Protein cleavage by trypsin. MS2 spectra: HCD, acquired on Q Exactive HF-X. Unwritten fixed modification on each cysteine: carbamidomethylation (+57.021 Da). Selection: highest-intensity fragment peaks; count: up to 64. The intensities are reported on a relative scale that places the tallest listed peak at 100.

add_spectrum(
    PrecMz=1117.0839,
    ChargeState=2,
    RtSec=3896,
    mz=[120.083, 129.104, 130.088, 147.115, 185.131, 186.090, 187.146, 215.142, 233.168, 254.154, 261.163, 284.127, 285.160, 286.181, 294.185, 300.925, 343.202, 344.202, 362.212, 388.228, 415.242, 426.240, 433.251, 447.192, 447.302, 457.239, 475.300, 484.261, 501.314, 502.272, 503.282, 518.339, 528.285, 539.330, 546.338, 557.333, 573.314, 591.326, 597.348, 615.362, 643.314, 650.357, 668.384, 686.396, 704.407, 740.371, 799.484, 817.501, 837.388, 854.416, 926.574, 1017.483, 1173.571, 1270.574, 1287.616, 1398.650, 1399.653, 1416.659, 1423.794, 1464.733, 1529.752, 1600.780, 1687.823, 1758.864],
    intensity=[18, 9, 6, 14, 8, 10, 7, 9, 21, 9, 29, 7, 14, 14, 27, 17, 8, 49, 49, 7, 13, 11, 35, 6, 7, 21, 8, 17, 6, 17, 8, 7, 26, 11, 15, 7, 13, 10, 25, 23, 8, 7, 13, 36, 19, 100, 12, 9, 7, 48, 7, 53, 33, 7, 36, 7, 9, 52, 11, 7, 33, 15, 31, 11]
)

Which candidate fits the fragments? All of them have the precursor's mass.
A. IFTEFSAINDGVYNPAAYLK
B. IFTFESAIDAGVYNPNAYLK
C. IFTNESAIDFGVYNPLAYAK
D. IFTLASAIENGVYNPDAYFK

D = IFTLASAIENGVYNPDAYFK.

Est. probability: 99%
Explained peaks: {"120.083": "immonium F", "129.104": "y1-H2O", "130.088": "y1-NH3", "147.115": "y1", "185.131": "internal-LA", "187.146": "internal-TL-CO", "215.142": "internal-TL", "233.168": "a2", "261.163": "b2", "284.127": "internal-PDA", "286.181": "internal-TLA", "294.185": "y2", "343.202": "internal-LASA", "344.202": "b3-H2O", "362.212": "b3", "433.251": "internal-FTLA", "447.192": "internal-PDAY", "447.302": "a4", "475.300": "b4", "518.339": "a5", "528.285": "y4", "546.338": "b5", "615.362": "b6-H2O", "643.314": "y5", "686.396": "b7-H2O", "704.407": "b7", "740.371": "y6", "799.484": "b8-H2O", "817.501": "b8", "837.388": "y7-NH3", "854.416": "y7", "1017.483": "y8", "1173.571": "y10", "1270.574": "y11-NH3", "1287.616": "y11", "1398.650": "y12-H2O", "1399.653": "y12-NH3", "1416.659": "y12", "1529.752": "y13", "1600.780": "y14", "1687.823": "y15", "1758.864": "y16"}